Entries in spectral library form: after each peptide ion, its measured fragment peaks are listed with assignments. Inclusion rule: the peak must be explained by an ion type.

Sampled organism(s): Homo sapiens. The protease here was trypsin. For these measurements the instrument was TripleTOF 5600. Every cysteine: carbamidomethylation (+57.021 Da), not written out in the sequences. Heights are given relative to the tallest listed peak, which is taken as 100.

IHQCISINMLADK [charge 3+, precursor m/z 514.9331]
m/z 691.353; intensity 100; assignment y6
m/z 539.237; intensity 73; assignment b4
m/z 446.263; intensity 45; assignment y4
m/z 804.433; intensity 41; assignment y7
m/z 333.171; intensity 40; assignment y3
m/z 891.461; intensity 38; assignment y8
m/z 577.302; intensity 38; assignment y5
m/z 721.338; intensity 36; assignment b6-H2O
m/z 262.139; intensity 32; assignment y2
m/z 739.362; intensity 26; assignment b6
m/z 966.475; intensity 26; assignment b8
m/z 251.147; intensity 24; assignment b2
m/z 379.208; intensity 22; assignment b3
m/z 674.315; intensity 20; assignment y6-NH3
m/z 652.317; intensity 17; assignment b5
m/z 874.450; intensity 15; assignment y8-NH3
m/z 370.176; intensity 15; assignment b6++
m/z 361.178; intensity 14; assignment b6-H2O++
m/z 852.455; intensity 11; assignment b7
Assignment confidence: 90%

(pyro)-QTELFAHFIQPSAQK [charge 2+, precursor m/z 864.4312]
m/z 1070.517; intensity 100; assignment b9
m/z 810.374; intensity 64; assignment b7
m/z 957.454; intensity 55; assignment b8
m/z 342.127; intensity 46; assignment b3
m/z 455.217; intensity 40; assignment b4
m/z 213.087; intensity 30; assignment b2
m/z 782.375; intensity 30; assignment b14-H2O++
m/z 1055.567; intensity 29; assignment y9
m/z 1126.591; intensity 25; assignment y10
m/z 528.290; intensity 23; assignment y9++
m/z 102.054; intensity 23; assignment E immonium
m/z 324.121; intensity 23; assignment b3-H2O
m/z 771.447; intensity 23; assignment y7
m/z 1453.698; intensity 23; assignment b13
Assignment confidence: 99%